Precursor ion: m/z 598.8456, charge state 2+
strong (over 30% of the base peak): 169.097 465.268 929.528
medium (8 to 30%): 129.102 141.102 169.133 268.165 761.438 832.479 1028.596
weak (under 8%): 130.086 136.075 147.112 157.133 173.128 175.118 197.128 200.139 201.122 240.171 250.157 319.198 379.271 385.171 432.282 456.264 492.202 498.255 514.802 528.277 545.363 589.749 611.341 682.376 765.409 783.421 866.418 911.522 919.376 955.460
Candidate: APVPASELLATK (0.99)
Formula: C54H93N13O17 | Share of listed intensity explained: 88% | Bonds covered: 8 of 11 | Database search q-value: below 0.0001 | Protein: Plectin (LOC113834516, A0A9J7JF18) | Position in protein: 3450-3461 | Taxon: Cricetulus griseus | Measured neutral mass: 1195.677 Da | Order not shown by the fragments: A1-P2, S6-E7, A10-T11
Peak annotations: 129.102 y1-H2O; 130.086 y1-NH3; 141.102 a2; 147.112 y1; 169.097 b2; 169.133 int(PV-CO); 197.128 int(PV); 240.171 a3; 250.157 b3-H2O; 268.165 b3; 319.198 y3; 385.171 int(PASE); 432.282 y4; 456.264 y9-H2O²⁺; 465.268 y9²⁺; 498.255 int(PASEL); 514.802 y10²⁺; 545.363 y5; 611.341 int(PASELL); 761.438 y7; 765.409 b8; 832.479 y8; 911.522 y9-H2O; 929.528 y9; 1028.596 y10

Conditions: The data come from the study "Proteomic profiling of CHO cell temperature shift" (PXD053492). The sample was taken from Cricetulus griseus. Digestion: trypsin. Instrument = Orbitrap Eclipse; fragmentation = HCD.